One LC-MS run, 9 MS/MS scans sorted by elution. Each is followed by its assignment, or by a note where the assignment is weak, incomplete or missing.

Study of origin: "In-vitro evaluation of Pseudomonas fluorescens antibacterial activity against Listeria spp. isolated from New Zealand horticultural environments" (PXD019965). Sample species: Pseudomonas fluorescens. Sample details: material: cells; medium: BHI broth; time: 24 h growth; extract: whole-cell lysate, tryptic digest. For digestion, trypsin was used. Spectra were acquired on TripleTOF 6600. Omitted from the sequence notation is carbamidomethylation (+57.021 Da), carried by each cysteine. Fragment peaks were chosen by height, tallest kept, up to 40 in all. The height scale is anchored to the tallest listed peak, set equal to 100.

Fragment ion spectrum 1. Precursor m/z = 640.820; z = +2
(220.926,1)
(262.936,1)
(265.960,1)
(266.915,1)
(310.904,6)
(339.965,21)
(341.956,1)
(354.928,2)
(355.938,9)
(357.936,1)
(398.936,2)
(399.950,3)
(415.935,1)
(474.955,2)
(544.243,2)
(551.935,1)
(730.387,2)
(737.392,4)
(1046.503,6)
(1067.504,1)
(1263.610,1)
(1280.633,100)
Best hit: GRQSDYGTQLR
ID confidence: 60%
Fragment annotation: b5 544.24; y6 737.39; y9 1067.50; precursor 1280.63

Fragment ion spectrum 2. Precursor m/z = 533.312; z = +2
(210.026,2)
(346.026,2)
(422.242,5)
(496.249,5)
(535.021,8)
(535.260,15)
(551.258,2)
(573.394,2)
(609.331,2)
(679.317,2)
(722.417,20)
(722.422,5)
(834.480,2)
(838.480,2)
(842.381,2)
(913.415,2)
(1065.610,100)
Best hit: RAPVPLAEGR
ID confidence: 60%
Fragment annotation: b8 834.48; y8 838.48; precursor 1065.61

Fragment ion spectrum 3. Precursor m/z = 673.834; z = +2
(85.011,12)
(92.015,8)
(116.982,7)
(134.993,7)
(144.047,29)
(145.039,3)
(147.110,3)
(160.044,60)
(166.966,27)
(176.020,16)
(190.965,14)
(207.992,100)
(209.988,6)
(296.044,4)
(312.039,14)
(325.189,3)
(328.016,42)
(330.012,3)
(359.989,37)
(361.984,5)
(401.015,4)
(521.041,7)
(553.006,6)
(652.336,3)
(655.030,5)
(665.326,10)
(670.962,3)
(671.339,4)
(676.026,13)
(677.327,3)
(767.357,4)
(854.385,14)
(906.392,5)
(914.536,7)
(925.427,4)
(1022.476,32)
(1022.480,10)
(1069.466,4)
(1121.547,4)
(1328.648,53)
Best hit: QPVPASDGGDYLK
ID confidence: 90%
Modified residues: none; Chemical formula: C59H91N15O21; Residues the ladder does not order: Q1-P2, G8-K13
Fragment annotation: b3 325.19; y6 652.34; precursor-NH3^2 665.33; b7-H2O 677.33; y7 767.36; y8 854.39; b10-H2O 906.39; y9 925.43; y10 1022.48; b11-H2O 1069.47; y11 1121.55

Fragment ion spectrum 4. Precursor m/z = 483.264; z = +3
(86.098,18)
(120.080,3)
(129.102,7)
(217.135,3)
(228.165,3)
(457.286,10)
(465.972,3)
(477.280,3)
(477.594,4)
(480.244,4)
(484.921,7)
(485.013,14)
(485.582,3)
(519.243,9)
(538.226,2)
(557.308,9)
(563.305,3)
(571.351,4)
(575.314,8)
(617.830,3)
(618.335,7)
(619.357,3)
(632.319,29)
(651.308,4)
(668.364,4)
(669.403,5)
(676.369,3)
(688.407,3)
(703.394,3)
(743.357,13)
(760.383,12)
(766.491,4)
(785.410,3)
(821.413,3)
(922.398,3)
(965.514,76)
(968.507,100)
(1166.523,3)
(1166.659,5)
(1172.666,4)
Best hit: EKAVFLQLNEEK
ID confidence: 90%
Modified residues: none; Chemical formula: C65H106N16O21; Residues the ladder does not order: E1-F5, N9-K12
Fragment annotation: imm L/I 86.10; imm F 120.08; y1-H2O 129.10; precursor-NH3^3 477.59; y4 519.24; b5-H2O 557.31; b5 575.31; y5 632.32; b6 688.41; y6-NH3 743.36; y6 760.38

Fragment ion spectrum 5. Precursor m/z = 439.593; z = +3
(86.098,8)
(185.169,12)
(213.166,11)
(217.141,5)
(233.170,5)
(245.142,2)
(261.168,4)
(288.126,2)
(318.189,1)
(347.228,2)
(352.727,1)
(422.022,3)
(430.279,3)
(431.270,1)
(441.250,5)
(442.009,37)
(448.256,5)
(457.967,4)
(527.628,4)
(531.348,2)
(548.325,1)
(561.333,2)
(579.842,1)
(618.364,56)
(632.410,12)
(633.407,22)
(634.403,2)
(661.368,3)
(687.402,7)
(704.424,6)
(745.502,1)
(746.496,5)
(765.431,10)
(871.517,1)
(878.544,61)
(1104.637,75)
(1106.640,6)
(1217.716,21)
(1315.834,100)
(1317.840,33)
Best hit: VLSEALPYIRR
ID confidence: 85%
Modified residues: none; Chemical formula: C60H101N17O16; Residues the ladder does not order: S3-L6, P7-R11
Fragment annotation: imm L/I 86.10; a2 185.17; y5-NH3 687.40; y5 704.42; y7-NH3 871.52; y9 1104.64; y10 1217.72

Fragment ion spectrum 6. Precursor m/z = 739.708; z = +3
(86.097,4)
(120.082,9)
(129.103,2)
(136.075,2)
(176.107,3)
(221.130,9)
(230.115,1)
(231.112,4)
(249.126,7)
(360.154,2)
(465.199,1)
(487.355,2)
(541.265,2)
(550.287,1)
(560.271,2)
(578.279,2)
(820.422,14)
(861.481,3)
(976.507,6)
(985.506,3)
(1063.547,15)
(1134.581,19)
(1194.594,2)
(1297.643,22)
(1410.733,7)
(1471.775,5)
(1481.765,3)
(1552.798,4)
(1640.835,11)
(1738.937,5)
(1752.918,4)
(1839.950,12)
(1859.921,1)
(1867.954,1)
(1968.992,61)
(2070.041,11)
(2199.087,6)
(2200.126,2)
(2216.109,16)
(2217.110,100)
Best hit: FTESLSAALYASDMQDVLKK
ID confidence: 99%
Modified residues: none; Chemical formula: C98H157N23O33S; Residues the ladder does not order: M14-D16, V17-K20
Fragment annotation: imm L/I 86.10; imm F 120.08; y1-H2O 129.10; imm Y 136.08; a2 221.13; internal SAA 230.12; b2-H2O 231.11; b2 249.13; b3-H2O 360.15; b4 465.20; y4 487.36; a5 550.29; b5-H2O 560.27; b5 578.28; y15^2 820.42; y7 861.48; y8 976.51; y9 1063.55; y10 1134.58; y11 1297.64; y12 1410.73; y13 1481.77; y14 1552.80; y16 1752.92; y17 1839.95; y18 1968.99; y19 2070.04; precursor 2217.11

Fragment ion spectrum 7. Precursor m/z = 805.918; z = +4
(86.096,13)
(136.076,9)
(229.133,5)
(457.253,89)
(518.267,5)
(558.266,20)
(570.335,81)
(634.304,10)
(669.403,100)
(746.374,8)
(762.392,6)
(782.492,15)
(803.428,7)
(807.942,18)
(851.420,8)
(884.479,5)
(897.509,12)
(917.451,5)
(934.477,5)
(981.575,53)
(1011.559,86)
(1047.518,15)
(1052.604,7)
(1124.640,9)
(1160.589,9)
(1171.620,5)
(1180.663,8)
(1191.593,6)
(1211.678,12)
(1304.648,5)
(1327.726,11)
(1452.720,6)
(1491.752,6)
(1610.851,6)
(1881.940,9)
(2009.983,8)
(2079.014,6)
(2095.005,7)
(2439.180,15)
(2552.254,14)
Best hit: LCANVPSQHAIQTALGGYQSINDLVLPQGR
ID confidence: 90%
Modified residues: only the fixed ones; Chemical formula: C139H226N42O44S; Residues the ladder does not order: L1-V5, P6-I11, Q12-A14, L15-Y18, P27-R30
Fragment annotation: imm L/I 86.10; imm Y 136.08; y4^2 229.13; y4 457.25; b5 558.27; y5 570.34; y6 669.40; b14^2 746.37; y7 782.49; b17-NH3^2 851.42; y8 897.51; y9 1011.56; y10 1124.64; b11 1191.59; y11 1211.68; b14 1491.75; b18 1881.94; b19 2009.98; b20-H2O 2079.01; b23 2439.18; b24 2552.25

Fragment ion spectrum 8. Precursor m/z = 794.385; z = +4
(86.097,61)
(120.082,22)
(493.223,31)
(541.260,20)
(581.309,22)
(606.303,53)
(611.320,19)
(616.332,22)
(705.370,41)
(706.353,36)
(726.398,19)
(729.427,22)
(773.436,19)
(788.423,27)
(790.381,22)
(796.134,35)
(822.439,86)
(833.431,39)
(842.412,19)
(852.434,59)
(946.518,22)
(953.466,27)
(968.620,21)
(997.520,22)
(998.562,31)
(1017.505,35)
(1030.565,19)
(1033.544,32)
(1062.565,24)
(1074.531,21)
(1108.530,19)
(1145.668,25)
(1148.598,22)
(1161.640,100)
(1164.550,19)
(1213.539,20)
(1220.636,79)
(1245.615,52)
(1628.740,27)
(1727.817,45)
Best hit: SPNPEKAEDSASFLDNINPDSLQVLTGCR
ID confidence: 90%
Modified residues: only the fixed ones; Chemical formula: C133H212N38O50S; Residues the ladder does not order: S1-S12, F13-N18, P19-D20, T26-R29
Fragment annotation: imm L/I 86.10; imm F 120.08; y4 493.22; internal PDSLQ 541.26; y5 606.30; y6 705.37; b7-H2O 706.35; y7 833.43; y15-H2O^2 842.41; y8 946.52; y9 1033.54; b12 1213.54; y11 1245.62

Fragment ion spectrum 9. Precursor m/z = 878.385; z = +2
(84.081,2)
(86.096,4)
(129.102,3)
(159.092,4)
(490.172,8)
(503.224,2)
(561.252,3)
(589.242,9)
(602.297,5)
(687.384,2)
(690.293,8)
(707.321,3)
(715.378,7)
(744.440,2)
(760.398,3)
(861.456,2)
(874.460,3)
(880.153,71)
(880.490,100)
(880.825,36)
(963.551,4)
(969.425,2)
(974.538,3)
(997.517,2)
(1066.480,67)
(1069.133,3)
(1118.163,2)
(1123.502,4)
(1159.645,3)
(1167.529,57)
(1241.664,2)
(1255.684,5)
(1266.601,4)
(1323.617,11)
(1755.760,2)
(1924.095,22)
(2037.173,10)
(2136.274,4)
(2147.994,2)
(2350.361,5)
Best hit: DMWGVTPFDQMLCR
ID confidence: 90%
Modified residues: only the fixed ones; Chemical formula: C76H114N20O22S3; Residues the ladder does not order: D1-W3, F8-D9, Q10-R14
Fragment annotation: imm L/I 86.10; imm W 159.09; b4 490.17; a5 561.25; b5 589.24; b6 690.29; y5 707.32; y7 969.43; y8 1066.48; y9 1167.53; y10 1266.60; y11 1323.62; precursor 1755.76